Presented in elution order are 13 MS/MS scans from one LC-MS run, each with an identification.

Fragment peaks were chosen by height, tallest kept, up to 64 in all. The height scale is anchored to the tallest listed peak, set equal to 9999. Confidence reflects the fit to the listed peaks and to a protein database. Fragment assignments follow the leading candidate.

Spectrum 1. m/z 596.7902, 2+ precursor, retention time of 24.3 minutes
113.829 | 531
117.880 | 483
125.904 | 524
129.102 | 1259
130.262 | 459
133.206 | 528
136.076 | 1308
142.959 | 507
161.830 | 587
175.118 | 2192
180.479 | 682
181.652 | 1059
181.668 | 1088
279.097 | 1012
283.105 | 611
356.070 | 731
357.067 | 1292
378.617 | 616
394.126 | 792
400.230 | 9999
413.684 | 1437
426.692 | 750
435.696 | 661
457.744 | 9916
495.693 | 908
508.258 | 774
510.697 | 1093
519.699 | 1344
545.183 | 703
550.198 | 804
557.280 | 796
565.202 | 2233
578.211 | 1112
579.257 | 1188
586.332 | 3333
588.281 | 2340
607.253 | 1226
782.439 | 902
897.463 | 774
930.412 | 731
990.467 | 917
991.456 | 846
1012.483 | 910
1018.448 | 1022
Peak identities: 175.12: y1 +R; 586.33: y5; 400.23: y7++ +GR; 457.74: y8++ +D; 279.10: b2 +YD; 394.13: b3 +D; 607.25: b5 +GR; 1018.45: b9; 782.44: y7-NH3; 897.46: y8-NH3; 1012.48: y9-NH3; 579.26: a5; 990.47: a9; 588.28: p-NH3++; 136.08: imm. Y
Likeliest peptide: YDDGRPSQVR
Confidence: 90%
PTMs: none | Error: +2.2 ppm | Taxon: Mycobacterium tuberculosis

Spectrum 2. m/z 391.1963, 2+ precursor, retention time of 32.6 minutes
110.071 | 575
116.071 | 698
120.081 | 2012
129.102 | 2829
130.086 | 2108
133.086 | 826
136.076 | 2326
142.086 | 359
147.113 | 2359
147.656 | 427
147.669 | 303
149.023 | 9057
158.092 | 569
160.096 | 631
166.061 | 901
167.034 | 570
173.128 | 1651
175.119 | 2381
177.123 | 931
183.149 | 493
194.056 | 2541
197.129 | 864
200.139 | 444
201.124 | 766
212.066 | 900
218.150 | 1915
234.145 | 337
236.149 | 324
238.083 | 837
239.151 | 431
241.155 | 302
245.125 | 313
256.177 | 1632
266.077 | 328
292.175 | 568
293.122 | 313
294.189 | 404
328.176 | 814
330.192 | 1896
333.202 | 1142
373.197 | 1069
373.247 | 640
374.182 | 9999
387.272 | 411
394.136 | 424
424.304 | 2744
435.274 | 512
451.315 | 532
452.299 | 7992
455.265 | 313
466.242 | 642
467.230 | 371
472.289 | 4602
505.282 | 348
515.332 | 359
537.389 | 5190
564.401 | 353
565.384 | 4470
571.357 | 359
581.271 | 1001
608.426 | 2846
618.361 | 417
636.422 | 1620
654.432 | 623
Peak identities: 175.12: y1 +R; 466.24: y4 +AYG; 581.27: y5 +D; 201.12: b2 +SL; 158.09: y1-NH3; 173.13: a2; 136.08: imm. Y
Likeliest peptide: SLDAYGR
Confidence: 90%
PTMs: none | Error: +1.8 ppm | Taxon: Mycobacterium tuberculosis

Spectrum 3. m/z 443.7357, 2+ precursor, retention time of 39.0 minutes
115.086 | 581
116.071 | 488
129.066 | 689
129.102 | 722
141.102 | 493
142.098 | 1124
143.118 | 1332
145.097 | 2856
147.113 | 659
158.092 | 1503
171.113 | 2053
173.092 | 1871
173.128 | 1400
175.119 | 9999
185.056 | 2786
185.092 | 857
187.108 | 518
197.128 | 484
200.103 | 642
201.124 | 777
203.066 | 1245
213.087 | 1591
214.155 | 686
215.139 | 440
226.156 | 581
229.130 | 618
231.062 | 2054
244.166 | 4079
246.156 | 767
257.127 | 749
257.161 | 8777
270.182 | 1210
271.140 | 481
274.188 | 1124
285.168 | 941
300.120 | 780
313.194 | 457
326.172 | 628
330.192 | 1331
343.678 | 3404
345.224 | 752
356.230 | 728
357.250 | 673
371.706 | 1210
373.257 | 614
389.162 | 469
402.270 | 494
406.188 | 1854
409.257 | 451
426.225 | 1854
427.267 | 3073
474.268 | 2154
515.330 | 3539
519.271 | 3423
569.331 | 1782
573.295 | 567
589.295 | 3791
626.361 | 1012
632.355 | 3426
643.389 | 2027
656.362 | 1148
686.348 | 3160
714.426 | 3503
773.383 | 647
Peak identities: 175.12: y1 +R; 246.16: y2 +A; 345.22: y3 +V; 474.27: y4 +E; 589.30: y5 +D; 686.35: y6 +P; 343.68: y6++; 773.38: y7 +S; 201.12: b2 +LS; 158.09: y1-NH3; 229.13: y2-NH3; 173.13: a2; 270.18: a3; 300.12: internal SPD
Likeliest peptide: LSPDEVAR
Confidence: 99%
PTMs: none | Error: +1.4 ppm | Taxon: Mycobacterium tuberculosis

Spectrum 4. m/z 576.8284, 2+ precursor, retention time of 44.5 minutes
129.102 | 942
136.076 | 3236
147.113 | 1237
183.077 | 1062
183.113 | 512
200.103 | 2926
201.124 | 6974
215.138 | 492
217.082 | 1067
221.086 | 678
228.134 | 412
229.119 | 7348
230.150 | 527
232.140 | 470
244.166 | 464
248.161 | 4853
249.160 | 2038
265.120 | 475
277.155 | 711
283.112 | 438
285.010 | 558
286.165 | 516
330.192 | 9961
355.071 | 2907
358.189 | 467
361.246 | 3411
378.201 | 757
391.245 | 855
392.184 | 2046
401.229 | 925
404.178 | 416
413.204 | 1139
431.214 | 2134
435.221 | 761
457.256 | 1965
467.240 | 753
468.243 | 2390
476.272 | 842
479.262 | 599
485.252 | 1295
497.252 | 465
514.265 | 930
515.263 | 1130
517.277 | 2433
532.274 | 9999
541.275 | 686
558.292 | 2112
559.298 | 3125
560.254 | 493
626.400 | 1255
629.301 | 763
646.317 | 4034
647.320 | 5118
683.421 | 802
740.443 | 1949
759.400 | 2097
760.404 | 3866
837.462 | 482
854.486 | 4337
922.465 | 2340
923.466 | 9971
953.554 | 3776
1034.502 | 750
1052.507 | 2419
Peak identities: 232.14: y2 +GR; 626.40: y6; 683.42: y7 +G; 740.44: y8 +G; 854.49: y9 +N; 953.55: y10 +V; 200.10: b2 +AQ; 837.46: y9-NH3; 183.08: b2-NH3
Likeliest peptide: AQVNGGPVVVGR
Confidence: 90%
PTMs: none | Error: +1.0 ppm | Taxon: Mycobacterium tuberculosis
Apparently also in the isolation window: VEYLNPGGSSK, 2+, precursor 575.79. Ions: 147.11: y1; 229.12: b2; 378.20: y4; 392.18: b3; 435.22: y5; 532.27: y6; 646.32: y7; 759.40: y8; 922.47: y9

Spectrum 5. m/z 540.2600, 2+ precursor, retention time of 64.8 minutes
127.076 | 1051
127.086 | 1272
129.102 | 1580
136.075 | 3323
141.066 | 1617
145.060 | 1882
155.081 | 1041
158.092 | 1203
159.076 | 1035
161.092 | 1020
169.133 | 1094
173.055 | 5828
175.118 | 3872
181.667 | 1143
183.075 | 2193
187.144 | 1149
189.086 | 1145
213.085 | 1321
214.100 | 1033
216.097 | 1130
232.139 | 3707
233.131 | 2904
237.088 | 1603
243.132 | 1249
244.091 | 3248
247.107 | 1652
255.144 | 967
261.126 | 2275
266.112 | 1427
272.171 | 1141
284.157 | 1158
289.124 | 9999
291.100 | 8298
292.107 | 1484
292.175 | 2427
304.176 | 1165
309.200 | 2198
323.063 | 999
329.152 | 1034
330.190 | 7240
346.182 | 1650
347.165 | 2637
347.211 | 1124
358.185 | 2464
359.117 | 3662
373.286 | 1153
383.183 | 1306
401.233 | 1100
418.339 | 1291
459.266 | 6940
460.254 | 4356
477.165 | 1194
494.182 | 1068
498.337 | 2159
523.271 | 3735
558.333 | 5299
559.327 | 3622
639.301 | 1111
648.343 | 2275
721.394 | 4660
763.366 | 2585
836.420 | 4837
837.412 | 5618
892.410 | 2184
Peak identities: 175.12: y1 +R; 232.14: y2 +G; 346.18: y3 +N; 459.27: y4 +I; 558.33: y5 +V; 721.39: y6 +Y; 836.42: y7 +D; 173.06: b2 +DG; 244.09: b3 +A; 359.12: b4 +D; 158.09: y1-NH3; 329.15: y3-NH3; 145.06: a2; 216.10: a3; 136.08: imm. Y
Likeliest peptide: DGADYVINGR
Confidence: 99%
PTMs: none | Error: +1.0 ppm | Taxon: Mycobacterium tuberculosis

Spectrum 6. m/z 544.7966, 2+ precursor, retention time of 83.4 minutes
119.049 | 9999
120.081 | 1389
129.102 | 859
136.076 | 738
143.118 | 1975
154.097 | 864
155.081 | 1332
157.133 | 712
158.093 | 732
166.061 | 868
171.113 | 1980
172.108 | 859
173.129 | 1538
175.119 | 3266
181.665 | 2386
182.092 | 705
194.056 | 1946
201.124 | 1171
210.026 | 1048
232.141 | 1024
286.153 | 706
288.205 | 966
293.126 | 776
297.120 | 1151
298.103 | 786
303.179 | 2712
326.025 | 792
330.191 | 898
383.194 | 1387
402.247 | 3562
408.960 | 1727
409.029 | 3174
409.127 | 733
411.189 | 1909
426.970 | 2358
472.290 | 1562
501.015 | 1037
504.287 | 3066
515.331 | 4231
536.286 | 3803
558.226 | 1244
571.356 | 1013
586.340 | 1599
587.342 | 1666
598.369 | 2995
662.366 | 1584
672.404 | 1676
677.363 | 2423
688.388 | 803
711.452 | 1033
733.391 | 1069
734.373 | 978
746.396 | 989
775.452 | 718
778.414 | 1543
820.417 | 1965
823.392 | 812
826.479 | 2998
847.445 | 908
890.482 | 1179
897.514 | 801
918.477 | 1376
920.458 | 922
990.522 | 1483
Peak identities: 175.12: y1 +R; 746.40: y6; 847.45: y7 +T; 918.48: y8 +A; 171.11: b2 +VA; 158.09: y1-NH3; 143.12: a2; 536.29: p-NH3++
Likeliest peptide: VAATGWQVTR
Confidence: 90%
PTMs: none | Error: +1.1 ppm | Taxon: Mycobacterium tuberculosis

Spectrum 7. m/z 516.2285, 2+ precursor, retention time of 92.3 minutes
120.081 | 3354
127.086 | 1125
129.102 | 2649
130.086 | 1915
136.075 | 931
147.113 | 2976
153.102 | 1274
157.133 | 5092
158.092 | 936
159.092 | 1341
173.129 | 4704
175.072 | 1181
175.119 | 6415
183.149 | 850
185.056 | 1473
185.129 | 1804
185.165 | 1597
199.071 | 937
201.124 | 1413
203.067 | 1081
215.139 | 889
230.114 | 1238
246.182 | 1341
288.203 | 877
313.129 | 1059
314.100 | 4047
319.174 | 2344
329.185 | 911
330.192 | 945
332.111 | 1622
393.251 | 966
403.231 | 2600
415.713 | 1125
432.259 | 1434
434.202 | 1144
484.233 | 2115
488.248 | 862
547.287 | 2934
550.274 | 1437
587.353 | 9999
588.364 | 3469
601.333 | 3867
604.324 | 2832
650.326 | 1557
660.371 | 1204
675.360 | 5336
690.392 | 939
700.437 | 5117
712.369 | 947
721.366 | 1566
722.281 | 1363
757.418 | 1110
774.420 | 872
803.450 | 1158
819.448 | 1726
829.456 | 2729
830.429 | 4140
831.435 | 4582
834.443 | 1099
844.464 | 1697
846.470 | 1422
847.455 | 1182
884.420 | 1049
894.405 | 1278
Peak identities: 147.11: y1 +K; 246.18: y2 +V; 393.25: y3 +F; 712.37: y6 +DGF; 884.42: y8 +GD; 129.10: y1-H2O; 130.09: y1-NH3; 434.20: y8-NH3++; 722.28: b7-CH4SO; 484.23: p-CH4SO++; 120.08: imm. F
Likeliest peptide: M[+15.9949]GDDGFFVK
Confidence: 90%
PTMs: oxidation on M1 | Error: -0.5 ppm | Taxon: Mycobacterium tuberculosis

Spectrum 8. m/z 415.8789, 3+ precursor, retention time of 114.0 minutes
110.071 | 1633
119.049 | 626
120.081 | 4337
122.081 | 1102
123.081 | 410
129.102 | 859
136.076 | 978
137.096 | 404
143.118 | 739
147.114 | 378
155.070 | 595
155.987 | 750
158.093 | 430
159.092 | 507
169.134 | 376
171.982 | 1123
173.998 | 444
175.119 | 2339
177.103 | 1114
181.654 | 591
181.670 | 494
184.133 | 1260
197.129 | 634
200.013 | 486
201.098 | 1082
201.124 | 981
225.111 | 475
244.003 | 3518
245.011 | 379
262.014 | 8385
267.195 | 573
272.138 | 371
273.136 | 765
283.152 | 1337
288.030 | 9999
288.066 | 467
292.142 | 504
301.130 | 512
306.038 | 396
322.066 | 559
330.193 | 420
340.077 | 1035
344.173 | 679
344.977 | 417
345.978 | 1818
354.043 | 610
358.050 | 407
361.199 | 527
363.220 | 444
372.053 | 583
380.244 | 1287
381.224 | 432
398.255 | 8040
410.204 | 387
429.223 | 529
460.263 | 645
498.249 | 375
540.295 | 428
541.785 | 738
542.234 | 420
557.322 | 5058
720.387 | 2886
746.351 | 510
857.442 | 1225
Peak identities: 175.12: y1 +R; 361.20: y2 +W; 460.26: y3 +V; 557.32: y4 +P; 720.39: y5 +Y; 857.44: y6 +H; 429.22: y6++; 158.09: y1-NH3; 344.17: y2-NH3; 540.30: y4-NH3; 143.12: a2; 410.20: p-NH3+++; 110.07: imm. H; 136.08: imm. Y; 159.09: imm. W
Likeliest peptide: VAAM[+15.9949]HYPVWR
Confidence: 99%
PTMs: oxidation on M4 | Error: +1.9 ppm | Taxon: Mycobacterium tuberculosis

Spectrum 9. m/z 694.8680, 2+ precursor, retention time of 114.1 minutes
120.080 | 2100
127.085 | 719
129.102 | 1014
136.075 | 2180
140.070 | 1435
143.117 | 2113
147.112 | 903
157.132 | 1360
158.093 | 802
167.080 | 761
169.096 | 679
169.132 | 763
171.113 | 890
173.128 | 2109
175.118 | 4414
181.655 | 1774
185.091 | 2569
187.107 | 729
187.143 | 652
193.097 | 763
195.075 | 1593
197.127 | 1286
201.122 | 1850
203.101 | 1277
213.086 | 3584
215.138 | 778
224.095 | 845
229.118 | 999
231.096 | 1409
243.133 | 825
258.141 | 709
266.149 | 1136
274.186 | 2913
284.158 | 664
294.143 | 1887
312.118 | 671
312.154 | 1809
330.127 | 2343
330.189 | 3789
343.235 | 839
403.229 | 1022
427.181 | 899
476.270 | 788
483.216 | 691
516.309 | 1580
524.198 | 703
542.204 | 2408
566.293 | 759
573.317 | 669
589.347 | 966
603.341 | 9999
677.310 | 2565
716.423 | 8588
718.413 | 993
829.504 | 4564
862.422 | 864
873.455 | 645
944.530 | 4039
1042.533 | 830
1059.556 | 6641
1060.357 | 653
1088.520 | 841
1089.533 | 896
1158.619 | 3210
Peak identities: 175.12: y1 +R; 274.19: y2 +V; 403.23: y3 +E; 516.31: y4 +L; 603.34: y5 +S; 716.42: y6 +L; 829.50: y7 +L; 944.53: y8 +D; 1059.56: y9 +D; 1158.62: y10 +V; 231.10: b2 +ET; 158.09: y1-NH3; 1042.53: y9-NH3; 213.09: b2-H2O; 312.15: b3-H2O; 427.18: b4-H2O; 542.20: b5-H2O; 203.10: a2; 173.13: internal TV-CO; 201.12: internal TV; 215.14: internal LE-CO; 229.12: internal DL; 243.13: internal LE; 330.13: internal VDD
Likeliest peptide: ETVDDLLSLEVR
Confidence: 99%
PTMs: none | Error: +1.4 ppm | Taxon: Mycobacterium tuberculosis

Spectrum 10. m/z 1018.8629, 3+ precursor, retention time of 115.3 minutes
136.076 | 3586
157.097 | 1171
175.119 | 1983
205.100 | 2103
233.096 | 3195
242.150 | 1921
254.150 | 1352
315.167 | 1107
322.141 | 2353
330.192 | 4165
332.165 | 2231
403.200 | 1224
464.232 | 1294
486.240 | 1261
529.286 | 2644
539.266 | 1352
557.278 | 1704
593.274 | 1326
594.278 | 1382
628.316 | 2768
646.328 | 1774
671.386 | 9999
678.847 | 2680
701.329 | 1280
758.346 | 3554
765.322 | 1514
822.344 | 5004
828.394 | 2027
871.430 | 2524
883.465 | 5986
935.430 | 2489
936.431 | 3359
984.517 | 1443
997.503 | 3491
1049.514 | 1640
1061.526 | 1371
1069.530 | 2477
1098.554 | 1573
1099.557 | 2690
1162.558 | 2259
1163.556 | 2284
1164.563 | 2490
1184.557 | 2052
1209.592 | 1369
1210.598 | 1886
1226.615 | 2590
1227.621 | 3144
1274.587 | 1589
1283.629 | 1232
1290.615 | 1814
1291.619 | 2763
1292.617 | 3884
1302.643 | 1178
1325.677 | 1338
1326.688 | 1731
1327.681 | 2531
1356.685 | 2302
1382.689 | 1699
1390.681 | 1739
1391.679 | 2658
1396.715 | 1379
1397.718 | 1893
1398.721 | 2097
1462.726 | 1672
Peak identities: 175.12: y1 +R; 671.39: y6; 883.47: y8 +PD; 1069.53: y10 +GE; 1184.56: y11 +D; 1283.63: y12 +V; 1382.69: y13 +V; 1061.53: b11; 1462.73: y29-NH3++; 1398.72: b14-NH3; 322.14: internal GYT; 136.08: imm. Y
Likeliest peptide: IAAGYTVEGQALQLGTVVVDGEPDPSAQIR
Confidence: 90%
PTMs: none | Error: -0.0 ppm | Taxon: Mycobacterium tuberculosis
Apparently also in the isolation window: TMVATAAVQNLLGGDEAM[+15.9949]AR, 2+, precursor 1018.00. Ions: 233.10: b2; 332.17: b3; 403.20: b4; 464.23: y4; 593.27: y5; 646.33: b7; 765.32: y7; 822.34: y8; 935.43: y9; 1162.56: y11; 1290.62: y12

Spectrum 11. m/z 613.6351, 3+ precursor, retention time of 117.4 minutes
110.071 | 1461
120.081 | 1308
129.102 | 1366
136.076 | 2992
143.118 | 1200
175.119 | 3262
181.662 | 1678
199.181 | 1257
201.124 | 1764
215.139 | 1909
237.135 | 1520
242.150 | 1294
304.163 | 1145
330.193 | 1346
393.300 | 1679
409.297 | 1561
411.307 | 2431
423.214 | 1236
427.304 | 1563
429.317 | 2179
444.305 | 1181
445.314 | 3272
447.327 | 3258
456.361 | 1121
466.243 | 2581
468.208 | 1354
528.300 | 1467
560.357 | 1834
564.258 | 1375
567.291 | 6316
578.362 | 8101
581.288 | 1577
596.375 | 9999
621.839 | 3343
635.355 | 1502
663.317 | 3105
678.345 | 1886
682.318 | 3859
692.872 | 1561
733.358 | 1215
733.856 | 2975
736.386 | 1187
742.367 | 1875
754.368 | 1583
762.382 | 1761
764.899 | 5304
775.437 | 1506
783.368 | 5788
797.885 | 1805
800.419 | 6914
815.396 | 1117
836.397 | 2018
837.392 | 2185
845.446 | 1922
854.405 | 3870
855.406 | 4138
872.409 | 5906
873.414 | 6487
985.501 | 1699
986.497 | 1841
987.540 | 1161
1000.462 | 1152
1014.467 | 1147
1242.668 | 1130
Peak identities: 175.12: y1 +R; 466.24: y4 +GSF; 567.29: y5 +T; 682.32: y6 +D; 783.37: y7 +T; 854.41: y8 +A; 468.21: b4; 581.29: b5 +I; 815.40: b7 +YA; 872.41: b8 +G; 985.50: b9 +L; 836.40: y8-H2O; 143.12: a2; 242.15: internal AGL; 110.07: imm. H; 120.08: imm. F; 136.08: imm. Y; 855.41: y8 iso1; 873.41: b8 iso1; 986.50: b9 iso1
Likeliest peptide: VAHC[+57.0215]IYAGLATDTGSFR
Confidence: 99%
PTMs: carbamidomethylation on C4 | Error: +2.9 ppm | Taxon: Mycobacterium tuberculosis

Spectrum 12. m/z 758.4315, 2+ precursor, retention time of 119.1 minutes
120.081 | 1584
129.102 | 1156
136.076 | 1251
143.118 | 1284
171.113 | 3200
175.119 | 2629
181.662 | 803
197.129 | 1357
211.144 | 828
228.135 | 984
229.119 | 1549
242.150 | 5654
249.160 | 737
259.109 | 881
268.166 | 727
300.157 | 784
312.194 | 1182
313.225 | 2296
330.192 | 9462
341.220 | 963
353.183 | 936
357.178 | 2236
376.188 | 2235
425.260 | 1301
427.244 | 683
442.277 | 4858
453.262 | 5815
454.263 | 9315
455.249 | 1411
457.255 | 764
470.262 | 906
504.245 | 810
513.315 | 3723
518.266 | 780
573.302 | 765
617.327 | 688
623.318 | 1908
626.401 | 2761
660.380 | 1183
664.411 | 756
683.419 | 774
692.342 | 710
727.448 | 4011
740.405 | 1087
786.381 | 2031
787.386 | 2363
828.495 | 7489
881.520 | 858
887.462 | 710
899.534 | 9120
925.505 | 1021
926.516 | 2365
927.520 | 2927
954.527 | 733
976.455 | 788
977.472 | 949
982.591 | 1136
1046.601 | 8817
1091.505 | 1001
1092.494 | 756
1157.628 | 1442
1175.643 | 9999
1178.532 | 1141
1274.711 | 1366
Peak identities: 175.12: y1 +R; 442.28: y4 +PGL; 513.32: y5 +A; 626.40: y6 +I; 727.45: y7 +T; 828.50: y8 +T; 899.53: y9 +A; 1046.60: y10 +F; 1175.64: y11 +E; 1274.71: y12 +V; 171.11: b2 +IG; 242.15: b3 +A; 341.22: b4 +V; 470.26: b5 +E; 617.33: b6 +F; 881.52: y9-H2O; 1157.63: y11-H2O; 143.12: a2; 313.23: a4; 228.14: internal GAV; 229.12: internal VE; 268.17: internal PGL; 300.16: internal AVE; 357.18: internal GAVE; 376.19: internal VEF; 120.08: imm. F
Likeliest peptide: IGAVEFATTIAPGLR
Confidence: 99%
PTMs: none | Error: +1.8 ppm | Taxon: Mycobacterium tuberculosis

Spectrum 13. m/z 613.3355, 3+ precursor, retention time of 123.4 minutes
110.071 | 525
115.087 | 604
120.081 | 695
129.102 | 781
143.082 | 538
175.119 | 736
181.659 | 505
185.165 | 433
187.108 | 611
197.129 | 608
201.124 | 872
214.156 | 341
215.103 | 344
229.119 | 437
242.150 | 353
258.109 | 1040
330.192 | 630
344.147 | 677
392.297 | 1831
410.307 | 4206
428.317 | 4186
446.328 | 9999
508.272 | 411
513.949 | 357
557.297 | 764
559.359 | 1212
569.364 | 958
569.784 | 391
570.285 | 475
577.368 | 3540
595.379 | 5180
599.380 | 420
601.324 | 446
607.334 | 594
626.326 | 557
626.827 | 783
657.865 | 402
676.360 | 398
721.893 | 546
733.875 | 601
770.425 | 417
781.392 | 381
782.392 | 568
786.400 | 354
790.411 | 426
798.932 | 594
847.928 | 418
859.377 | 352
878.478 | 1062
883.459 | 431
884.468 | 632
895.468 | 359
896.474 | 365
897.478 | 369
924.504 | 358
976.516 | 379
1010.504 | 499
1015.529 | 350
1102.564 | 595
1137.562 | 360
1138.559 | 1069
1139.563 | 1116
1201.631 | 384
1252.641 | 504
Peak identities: 175.12: y1 +R; 878.48: y8; 1015.53: y9 +H; 508.27: y9++; 1102.56: y10 +S; 1201.63: y11 +V; 601.32: y11++; 657.87: y12++ +I; 721.89: y14++ +GA; 770.43: y15++ +P; 513.95: y15+++; 798.93: y16++ +G; 242.15: b2 +QL; 790.41: y16-NH3++; 214.16: a2; 607.33: p-H2O+++; 110.07: imm. H
Likeliest peptide: QLGPGAIVSHGGIDYVVR
Confidence: 90%
PTMs: none | Error: +0.0 ppm | Taxon: Mycobacterium tuberculosis

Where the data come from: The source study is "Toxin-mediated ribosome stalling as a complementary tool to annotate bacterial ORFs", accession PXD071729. This one is from Mycobacterium tuberculosis H37Rv. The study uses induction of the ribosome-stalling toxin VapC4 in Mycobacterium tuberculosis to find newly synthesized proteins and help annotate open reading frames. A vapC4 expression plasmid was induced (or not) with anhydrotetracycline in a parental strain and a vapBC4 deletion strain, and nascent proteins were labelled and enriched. Proteins were subjected to digestion with trypsin. Spectra from Orbitrap Eclipse.